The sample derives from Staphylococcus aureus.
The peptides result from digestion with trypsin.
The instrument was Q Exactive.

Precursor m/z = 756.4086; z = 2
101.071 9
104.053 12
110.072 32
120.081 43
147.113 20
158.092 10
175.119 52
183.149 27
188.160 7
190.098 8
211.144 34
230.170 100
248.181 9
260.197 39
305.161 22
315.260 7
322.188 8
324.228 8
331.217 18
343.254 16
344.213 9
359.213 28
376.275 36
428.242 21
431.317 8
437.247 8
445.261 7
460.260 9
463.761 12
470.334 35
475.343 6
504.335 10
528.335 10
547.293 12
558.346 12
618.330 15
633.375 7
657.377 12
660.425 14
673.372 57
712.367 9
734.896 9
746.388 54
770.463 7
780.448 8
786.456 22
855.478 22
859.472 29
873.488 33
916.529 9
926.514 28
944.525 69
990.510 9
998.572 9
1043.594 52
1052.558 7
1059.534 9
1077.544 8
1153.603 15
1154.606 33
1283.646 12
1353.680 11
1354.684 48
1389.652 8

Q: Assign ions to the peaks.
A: y1 at 175.119; y2 at 322.188; y9 at 1052.558; y10 at 1153.603; b1 at 359.213; b2 at 460.260; b3 at 547.293; b4 at 618.330; b5 at 746.388; b6 at 859.472; b7 at 990.510; b8 at 1077.544; y1-NH3 at 158.092; y2-NH3 at 305.161; b8-H2O at 1059.534; a1 at 331.217; imm. Q at 101.071; imm. M at 104.053; imm. F at 120.081; tag ion at 230.170

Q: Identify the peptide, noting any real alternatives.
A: [TMT6plex]-ETSAQIMSIFR
Probability correct: 0.99

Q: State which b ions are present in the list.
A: b1, b2, b3, b4, b5, b6, b7 and b8.

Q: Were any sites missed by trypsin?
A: Missed sites: 0.

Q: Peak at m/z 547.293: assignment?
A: What appears at m/z 547.293 is b3, namely the first 3 residues (ETS), charge 1+.